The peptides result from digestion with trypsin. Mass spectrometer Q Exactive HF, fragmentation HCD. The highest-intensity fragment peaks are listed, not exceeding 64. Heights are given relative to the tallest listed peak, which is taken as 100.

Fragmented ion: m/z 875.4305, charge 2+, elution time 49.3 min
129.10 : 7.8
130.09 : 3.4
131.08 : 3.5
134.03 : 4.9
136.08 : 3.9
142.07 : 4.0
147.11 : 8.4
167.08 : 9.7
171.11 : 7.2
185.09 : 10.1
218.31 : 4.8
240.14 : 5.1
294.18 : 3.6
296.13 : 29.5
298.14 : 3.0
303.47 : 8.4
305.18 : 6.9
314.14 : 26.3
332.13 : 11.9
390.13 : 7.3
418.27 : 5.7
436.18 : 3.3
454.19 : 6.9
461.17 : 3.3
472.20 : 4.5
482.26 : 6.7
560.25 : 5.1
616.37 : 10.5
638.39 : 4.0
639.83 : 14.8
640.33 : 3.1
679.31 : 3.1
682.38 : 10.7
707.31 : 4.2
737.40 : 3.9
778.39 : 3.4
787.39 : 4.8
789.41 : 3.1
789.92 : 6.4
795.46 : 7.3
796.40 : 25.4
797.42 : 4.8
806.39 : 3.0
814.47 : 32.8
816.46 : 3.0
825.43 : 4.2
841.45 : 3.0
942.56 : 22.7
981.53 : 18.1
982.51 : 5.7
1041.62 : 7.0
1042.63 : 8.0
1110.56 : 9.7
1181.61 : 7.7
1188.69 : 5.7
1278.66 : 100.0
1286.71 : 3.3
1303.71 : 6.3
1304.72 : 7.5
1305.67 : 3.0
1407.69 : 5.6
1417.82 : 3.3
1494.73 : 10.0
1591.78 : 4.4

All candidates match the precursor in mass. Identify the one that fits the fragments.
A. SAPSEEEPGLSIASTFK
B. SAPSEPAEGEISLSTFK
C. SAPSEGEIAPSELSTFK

B, namely SAPSEPAEGEISLSTFK. Per candidate, the matched b and y ions number 10 for A, 15 for B and 10 for C.

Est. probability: 99%
Marked peaks: 1278.66 (y12), 296.13 (internal-PSE-H2O), 314.14 (internal-PSE), 796.40 (y15 2+), 981.53 (y9), 639.83 (y12 2+), 682.38 (y6), 185.09 (internal-PS), 1494.73 (y14), 1110.56 (y10), 167.08 (internal-PS-H2O), 147.11 (y1), 129.10 (y1-H2O), 1181.61 (y11), 795.46 (y7), 454.19 (b5-H2O), 482.26 (y4), 1407.69 (y13), 787.39 (y15-H2O 2+), 472.20 (b5), 1591.78 (y15), 294.18 (y2), 131.08 (a2), 130.09 (y1-NH3), 298.14 (internal-EPA)